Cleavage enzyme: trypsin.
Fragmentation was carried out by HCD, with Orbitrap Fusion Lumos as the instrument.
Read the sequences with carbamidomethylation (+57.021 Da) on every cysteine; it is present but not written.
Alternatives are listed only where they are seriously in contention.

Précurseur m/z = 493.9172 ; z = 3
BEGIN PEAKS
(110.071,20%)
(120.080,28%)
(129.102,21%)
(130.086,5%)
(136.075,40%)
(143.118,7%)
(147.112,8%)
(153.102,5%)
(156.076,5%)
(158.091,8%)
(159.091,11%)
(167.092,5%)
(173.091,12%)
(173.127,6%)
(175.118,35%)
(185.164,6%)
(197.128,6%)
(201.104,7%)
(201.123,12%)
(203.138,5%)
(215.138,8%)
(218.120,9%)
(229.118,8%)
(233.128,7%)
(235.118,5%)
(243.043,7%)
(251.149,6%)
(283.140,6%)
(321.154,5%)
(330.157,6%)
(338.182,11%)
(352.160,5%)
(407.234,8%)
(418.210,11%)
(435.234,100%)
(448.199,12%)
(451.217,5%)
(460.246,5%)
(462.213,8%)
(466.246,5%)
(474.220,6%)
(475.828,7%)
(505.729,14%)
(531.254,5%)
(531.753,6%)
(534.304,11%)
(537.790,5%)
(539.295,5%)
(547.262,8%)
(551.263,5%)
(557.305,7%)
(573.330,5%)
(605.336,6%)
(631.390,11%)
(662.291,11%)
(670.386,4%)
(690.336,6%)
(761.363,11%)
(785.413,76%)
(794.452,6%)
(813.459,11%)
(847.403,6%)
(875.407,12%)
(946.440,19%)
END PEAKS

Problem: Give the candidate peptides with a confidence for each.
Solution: FYHVDVNAVPYR
Match confidence: almost certain, 99%

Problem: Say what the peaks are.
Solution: 110.07 = imm. H; 120.08 = imm. F; 136.08 = imm. Y; 158.09 = y1-17; 175.12 = y1; 197.13 = internal-VP; 218.12 = y3(2+); 283.14 = a2; 321.15 = y2-17; 338.18 = y2; 352.16 = internal-HVD; 418.21 = y3-17; 435.23 = y3; 448.20 = b3; 534.30 = y4; 547.26 = b4; 605.34 = y5; 662.29 = b5; 761.36 = b6; 847.40 = a7; 875.41 = b7; 946.44 = b8

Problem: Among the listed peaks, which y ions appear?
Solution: y1, y2, y3, y4 and y5.